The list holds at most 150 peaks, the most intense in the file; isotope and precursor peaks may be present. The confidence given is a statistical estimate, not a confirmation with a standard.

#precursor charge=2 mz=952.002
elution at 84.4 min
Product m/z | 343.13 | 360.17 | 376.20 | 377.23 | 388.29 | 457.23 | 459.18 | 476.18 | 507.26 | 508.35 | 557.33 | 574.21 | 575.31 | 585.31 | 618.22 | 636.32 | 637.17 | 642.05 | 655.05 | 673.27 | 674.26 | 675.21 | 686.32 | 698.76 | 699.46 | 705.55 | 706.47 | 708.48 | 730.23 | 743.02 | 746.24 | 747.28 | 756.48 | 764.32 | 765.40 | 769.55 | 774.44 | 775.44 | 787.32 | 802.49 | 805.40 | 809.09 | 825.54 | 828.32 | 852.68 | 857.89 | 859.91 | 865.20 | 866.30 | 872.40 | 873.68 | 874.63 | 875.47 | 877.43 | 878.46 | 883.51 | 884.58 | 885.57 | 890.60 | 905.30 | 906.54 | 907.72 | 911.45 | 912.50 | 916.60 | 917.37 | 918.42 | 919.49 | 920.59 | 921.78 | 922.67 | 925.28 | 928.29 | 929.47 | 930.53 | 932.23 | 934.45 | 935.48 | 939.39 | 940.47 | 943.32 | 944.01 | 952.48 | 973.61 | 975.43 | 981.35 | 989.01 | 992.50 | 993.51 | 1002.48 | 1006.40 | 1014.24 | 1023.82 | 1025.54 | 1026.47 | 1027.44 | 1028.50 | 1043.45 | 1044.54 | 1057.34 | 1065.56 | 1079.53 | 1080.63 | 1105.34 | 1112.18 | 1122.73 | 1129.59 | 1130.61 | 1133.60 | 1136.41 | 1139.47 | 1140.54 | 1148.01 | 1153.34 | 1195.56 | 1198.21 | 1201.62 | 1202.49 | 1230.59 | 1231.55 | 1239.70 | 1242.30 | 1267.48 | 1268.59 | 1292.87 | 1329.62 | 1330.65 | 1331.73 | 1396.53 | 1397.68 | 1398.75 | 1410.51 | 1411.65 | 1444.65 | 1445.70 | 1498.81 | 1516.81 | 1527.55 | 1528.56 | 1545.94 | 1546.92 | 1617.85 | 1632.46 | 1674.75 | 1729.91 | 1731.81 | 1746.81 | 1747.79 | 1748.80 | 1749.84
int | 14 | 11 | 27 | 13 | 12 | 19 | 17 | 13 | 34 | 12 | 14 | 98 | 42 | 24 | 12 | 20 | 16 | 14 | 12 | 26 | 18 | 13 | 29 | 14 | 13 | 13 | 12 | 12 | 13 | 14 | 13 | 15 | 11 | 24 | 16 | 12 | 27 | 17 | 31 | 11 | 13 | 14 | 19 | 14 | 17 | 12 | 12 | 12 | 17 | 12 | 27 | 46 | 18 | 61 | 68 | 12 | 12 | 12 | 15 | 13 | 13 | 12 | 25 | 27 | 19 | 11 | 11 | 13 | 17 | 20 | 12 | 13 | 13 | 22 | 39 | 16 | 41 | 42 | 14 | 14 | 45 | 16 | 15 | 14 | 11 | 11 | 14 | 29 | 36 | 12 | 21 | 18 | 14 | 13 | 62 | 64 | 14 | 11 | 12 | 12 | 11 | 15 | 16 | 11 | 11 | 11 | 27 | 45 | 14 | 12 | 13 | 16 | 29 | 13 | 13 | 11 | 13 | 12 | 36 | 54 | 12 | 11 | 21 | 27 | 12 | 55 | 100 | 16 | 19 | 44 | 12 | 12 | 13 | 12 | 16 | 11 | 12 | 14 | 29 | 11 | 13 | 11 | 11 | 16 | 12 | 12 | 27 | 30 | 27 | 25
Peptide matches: {"[+229.1629]-GTADVTHDLQEMK[+229.1629]": "secure, 99%"}
Modifications: a TMT 6/10/11-plex tag on the N-terminus and a TMT 6/10/11-plex tag on K13 | Elemental formula: C75[13C]8H137N19[15N]2O27S | Explained intensity: 24% | Bond coverage: 11 of 12 | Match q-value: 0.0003 | From protein: Solute carrier family 2, facilitated glucose transporter member 1 (SLC2A1, P11166) | Position in protein: 233-245 | Species: Homo sapiens
Explained peaks: 360.17 is a2; 376.20 is y1; 388.29 is b2; 459.18 is b3; 507.26 is y2; 508.35 is y2 M+1; 574.21 is b4; 575.31 is b4 M+1; 636.32 is y3; 673.27 is b5; 764.32 is y4; 774.44 is b6; 775.44 is b6 M+1; 877.43 is y5; 911.45 is b7; 943.32 is parent-18^2+; 975.43 is y6-17; 992.50 is y6; 1026.47 is b8; 1129.59 is y7; 1139.47 is b9; 1230.59 is y8; 1329.62 is y9; 1444.65 is y10

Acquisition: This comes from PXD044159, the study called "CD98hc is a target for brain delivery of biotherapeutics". Species: Homo sapiens. Proteins were digested with trypsin. The instrument was Orbitrap Fusion, and the fragmentation method was CID. Expect fragment mass errors of up to 0.5 m/z.